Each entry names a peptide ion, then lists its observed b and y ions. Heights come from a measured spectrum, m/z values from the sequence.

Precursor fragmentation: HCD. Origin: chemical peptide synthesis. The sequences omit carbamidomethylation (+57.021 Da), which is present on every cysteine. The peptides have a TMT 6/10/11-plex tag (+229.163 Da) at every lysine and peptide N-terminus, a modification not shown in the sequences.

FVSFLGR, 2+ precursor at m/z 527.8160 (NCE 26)
823.492:1.000 (b5)
710.407:0.900 (b4)
175.119:0.870 (y1)
880.513:0.840 (b6)
678.393:0.550 (y6)
377.239:0.540 (b1)
579.325:0.350 (y5)
563.339:0.300 (b3)
476.307:0.290 (b2)
492.293:0.110 (y4)
232.140:0.080 (y2)

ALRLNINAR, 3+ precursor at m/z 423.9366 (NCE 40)
175.119:1.000 (y1)
301.207:0.740 (b1)
399.263:0.540 (b5++)
414.291:0.470 (b2)
587.326:0.460 (y5)
360.199:0.430 (y3)
700.410:0.420 (y6)
473.283:0.290 (y4)
512.827:0.270 (b7++)
285.700:0.210 (b3++)
246.156:0.200 (y2)
548.345:0.120 (b8++)
485.301:0.110 (y8++)
455.805:0.090 (b6++)
797.519:0.060 (b5)
428.759:0.040 (y7++)
342.242:0.030 (b4++)
1024.646:0.020 (b7)
570.393:0.010 (b3)

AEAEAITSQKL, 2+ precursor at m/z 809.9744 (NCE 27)
744.427:1.000 (b10++)
805.498:0.640 (y5)
814.451:0.500 (b6)
430.250:0.360 (b2)
630.330:0.330 (b4)
701.367:0.290 (b5)
918.582:0.280 (y6)
989.619:0.280 (y7)
301.207:0.230 (b1)
1189.699:0.220 (y9)
489.360:0.200 (y2)
501.287:0.160 (b3)
704.450:0.150 (y4)
915.498:0.150 (b7)
1318.742:0.150 (y10)
617.418:0.120 (y3)
1118.662:0.100 (y8)
1002.531:0.070 (b8)

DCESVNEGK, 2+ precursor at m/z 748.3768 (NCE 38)
433.297:1.000 (y2)
345.197:0.610 (b1)
376.276:0.530 (y1)
721.302:0.500 (b4)
634.270:0.480 (b3)
676.383:0.450 (y4)
862.483:0.360 (y6)
820.371:0.330 (b5)
562.340:0.320 (y3)
1063.456:0.310 (b7)
934.414:0.300 (b6)
775.451:0.270 (y5)
505.228:0.240 (b2)
1151.556:0.170 (y8)

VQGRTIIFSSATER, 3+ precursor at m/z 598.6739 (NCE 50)
175.119:1.000 (y1)
329.239:0.390 (b1)
457.297:0.300 (b2)
797.379:0.210 (y7)
514.319:0.150 (b3)
650.310:0.150 (y6)
335.714:0.130 (b4++)
499.321:0.130 (b7++)
910.463:0.130 (y8)
442.779:0.110 (b6++)
304.162:0.080 (y2)
386.237:0.080 (b5++)
563.278:0.080 (y5)
572.856:0.060 (b8++)
616.372:0.060 (b9++)
405.209:0.040 (y3)
1023.547:0.040 (y9)
1124.595:0.040 (y10)
670.420:0.030 (b4)
771.467:0.030 (b5)
659.888:0.020 (b10++)
884.552:0.020 (b6)
997.636:0.020 (b7)

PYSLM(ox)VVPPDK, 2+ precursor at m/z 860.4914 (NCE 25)
685.408:1.000 (y4)
1035.575:0.750 (b7)
376.276:0.361 (y1)
784.477:0.167 (y5)
936.506:0.167 (b6)
1344.707:0.139 (b10)
690.402:0.083 (b4)
837.438:0.083 (b5)
490.286:0.056 (b2)
577.318:0.056 (b3)
883.545:0.056 (y6)
1030.580:0.056 (y7)
588.355:0.028 (y3)
1230.697:0.028 (y9)

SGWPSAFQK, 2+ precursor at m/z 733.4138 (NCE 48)
374.224:1.000 (b2)
317.202:0.590 (b1)
376.276:0.350 (y1)
560.303:0.350 (b3)
504.334:0.160 (y2)
744.388:0.100 (b5)
651.403:0.090 (y3)
906.525:0.060 (y6)
722.440:0.050 (y4)
809.472:0.040 (y5)
815.425:0.030 (b6)
657.356:0.020 (b4)
962.493:0.010 (b7)

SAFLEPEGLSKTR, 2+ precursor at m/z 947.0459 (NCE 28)
777.434:1.000 (b5)
1116.657:0.750 (y8)
648.392:0.330 (b4)
535.308:0.320 (b3)
388.239:0.270 (b2)
890.562:0.240 (y6)
558.832:0.180 (y8++)
317.202:0.170 (b1)
1003.530:0.170 (b7)
1245.700:0.170 (y9)
175.119:0.150 (y1)
1358.784:0.090 (y10)
788.948:0.080 (y12++)
1505.853:0.080 (y11)
720.457:0.060 (y4)
623.354:0.040 (y9++)
276.167:0.030 (y2)
753.430:0.030 (y11++)
859.990:0.030 (b12++)
445.785:0.020 (y6++)